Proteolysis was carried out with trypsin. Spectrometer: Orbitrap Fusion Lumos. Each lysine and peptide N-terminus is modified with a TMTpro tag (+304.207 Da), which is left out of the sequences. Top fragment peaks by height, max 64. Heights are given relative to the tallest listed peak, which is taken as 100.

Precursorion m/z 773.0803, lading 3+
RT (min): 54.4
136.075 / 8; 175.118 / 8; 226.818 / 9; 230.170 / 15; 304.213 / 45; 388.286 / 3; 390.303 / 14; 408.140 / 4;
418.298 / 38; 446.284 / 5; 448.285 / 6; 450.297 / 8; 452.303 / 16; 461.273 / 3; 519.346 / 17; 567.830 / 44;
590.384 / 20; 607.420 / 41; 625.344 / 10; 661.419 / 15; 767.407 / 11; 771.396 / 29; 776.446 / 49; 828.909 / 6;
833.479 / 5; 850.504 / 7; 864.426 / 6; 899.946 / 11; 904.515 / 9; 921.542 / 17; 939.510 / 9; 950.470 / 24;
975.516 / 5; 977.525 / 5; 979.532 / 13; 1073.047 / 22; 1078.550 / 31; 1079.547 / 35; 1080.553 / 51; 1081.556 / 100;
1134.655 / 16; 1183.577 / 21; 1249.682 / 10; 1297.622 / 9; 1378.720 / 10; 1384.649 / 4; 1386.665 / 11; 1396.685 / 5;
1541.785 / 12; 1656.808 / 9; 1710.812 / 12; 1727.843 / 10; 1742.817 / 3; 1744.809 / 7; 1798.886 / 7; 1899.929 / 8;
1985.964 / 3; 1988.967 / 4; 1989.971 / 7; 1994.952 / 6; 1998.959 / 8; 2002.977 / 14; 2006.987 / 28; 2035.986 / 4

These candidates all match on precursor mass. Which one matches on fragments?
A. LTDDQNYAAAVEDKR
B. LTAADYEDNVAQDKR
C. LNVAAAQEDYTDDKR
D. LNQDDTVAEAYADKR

Answer: B
How many b and y ions does each candidate match? 10 for A, 31 for B, 7 for C and 7 for D.

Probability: 99%
Fragment annotation:
  175.118 y1
  607.420 y2
  304.213 y2(2+)
  850.504 y4
  921.542 y5
  461.273 y5(2+)
  1134.655 y7
  567.830 y7(2+)
  1249.682 y8
  625.344 y8(2+)
  1378.720 y9
  1541.785 y10
  771.396 y10(2+)
  1656.808 y11
  828.909 y11(2+)
  1727.843 y12
  864.426 y12(2+)
  1798.886 y13
  899.946 y13(2+)
  1899.929 y14
  950.470 y14(2+)
  418.298 b1
  519.346 b2
  590.384 b3
  661.419 b4
  776.446 b5
  939.510 b6
  1183.577 b8
  1297.622 b9
  1396.685 b10
  1710.812 b13
  833.479 y4-NH3
  904.515 y5-NH3
  390.303 a1
  767.407 precursor-NH3(3+)
  408.140 int(DYE)
  136.075 immonium Y